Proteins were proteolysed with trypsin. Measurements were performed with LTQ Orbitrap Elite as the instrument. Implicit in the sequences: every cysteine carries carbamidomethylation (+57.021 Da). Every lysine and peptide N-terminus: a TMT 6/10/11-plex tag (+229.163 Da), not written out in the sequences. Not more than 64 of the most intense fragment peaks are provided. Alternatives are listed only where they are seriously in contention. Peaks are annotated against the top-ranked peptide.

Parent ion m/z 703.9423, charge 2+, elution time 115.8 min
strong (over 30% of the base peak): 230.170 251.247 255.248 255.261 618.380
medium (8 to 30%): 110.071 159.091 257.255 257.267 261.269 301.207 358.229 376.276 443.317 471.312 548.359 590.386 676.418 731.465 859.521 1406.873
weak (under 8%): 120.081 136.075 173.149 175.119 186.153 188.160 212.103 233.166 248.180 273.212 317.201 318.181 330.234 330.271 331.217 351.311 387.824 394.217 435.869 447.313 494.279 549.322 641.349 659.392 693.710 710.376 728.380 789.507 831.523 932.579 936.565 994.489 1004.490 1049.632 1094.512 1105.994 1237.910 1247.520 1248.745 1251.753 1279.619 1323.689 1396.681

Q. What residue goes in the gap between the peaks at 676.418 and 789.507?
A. That is a gap of 113.089, so it matches leucine or isoleucine (L/I) (residue mass 113.084).

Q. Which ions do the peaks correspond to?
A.
120.081: immonium F
230.170: tag ion
273.212: a1
301.207: b1
318.181: int GLF
330.234: a2
358.229: b2
376.276: y1
443.317: a3
447.313: y2
471.312: b3
548.359: y3
590.386: a4
618.380: b4
659.392: y4-17
676.418: y4
731.465: b5
789.507: y5
831.523: a6
859.521: b6
936.565: y6
1406.873: precursor

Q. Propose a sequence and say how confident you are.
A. AGLFLQTAK (prob. 99%)